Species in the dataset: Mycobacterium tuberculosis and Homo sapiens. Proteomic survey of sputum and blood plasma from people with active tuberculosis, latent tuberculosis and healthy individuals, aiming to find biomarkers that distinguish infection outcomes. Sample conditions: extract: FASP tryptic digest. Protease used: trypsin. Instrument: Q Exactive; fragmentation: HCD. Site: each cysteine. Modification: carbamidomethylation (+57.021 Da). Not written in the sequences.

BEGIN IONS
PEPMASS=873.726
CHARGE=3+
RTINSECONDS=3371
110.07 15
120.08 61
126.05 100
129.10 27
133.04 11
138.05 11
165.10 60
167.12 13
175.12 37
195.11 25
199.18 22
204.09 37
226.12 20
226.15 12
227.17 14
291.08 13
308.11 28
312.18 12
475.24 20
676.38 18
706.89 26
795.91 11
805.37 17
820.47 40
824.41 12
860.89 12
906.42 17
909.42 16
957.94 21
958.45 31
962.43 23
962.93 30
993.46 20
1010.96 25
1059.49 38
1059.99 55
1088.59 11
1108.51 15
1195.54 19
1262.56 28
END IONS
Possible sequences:
#1 FCPPPPPPYQN[+203.0794]QSTCAVYHR, 80%
Measured neutral mass: 2618.156 Da
Marked peaks: 110.07: immonium H; 120.08: immonium F; 133.04: immonium C(cam); 175.12: y1; 308.11: b2; 312.18: y2; 475.24: y3; 805.37: y6; 906.42: y7; 962.43: y14 2+; 962.93: y14 2+ 13C; 993.46: y8; 1010.96: y15 2+; 1059.49: y16 2+; 1059.99: y16 2+ 13C